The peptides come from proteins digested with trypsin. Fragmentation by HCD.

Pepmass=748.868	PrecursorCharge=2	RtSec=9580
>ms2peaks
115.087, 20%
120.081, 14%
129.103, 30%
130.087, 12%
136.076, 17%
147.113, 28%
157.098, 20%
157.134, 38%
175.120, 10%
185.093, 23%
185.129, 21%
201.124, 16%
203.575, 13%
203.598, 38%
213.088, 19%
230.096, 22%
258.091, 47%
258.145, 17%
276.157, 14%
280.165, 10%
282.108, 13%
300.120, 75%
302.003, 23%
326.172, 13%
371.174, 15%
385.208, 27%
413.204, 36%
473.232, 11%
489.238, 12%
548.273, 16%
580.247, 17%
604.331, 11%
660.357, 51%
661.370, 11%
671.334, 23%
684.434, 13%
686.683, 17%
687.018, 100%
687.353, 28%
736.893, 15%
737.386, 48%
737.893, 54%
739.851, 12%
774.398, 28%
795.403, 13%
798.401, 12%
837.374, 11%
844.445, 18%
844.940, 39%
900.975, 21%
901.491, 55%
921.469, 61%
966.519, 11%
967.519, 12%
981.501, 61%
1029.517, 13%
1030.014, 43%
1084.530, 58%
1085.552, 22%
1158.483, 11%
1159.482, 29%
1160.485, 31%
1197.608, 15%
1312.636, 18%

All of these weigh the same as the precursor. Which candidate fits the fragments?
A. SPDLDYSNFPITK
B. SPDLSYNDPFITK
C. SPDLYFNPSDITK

The peptide is SPDLYFNPSDITK (C). b and y ions matched to peaks: 7 for A, 7 for B and 11 for C.

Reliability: 0.99
Ions assigned:
b(3): 300.12
y(8): 921.47
y(9): 1084.53
y(6): 660.36
b(4): 413.20
y(1)-H2O: 129.10
y(1): 147.11
y(7): 774.40
a(4): 385.21
b(2): 185.09
a(2): 157.10
y(11): 1312.64
Y immonium: 136.08
y(10): 1197.61
F immonium: 120.08
internal PDL: 326.17
b(3)-H2O: 282.11
y(1)-NH3: 130.09
internal PDLY: 489.24
b(7): 837.37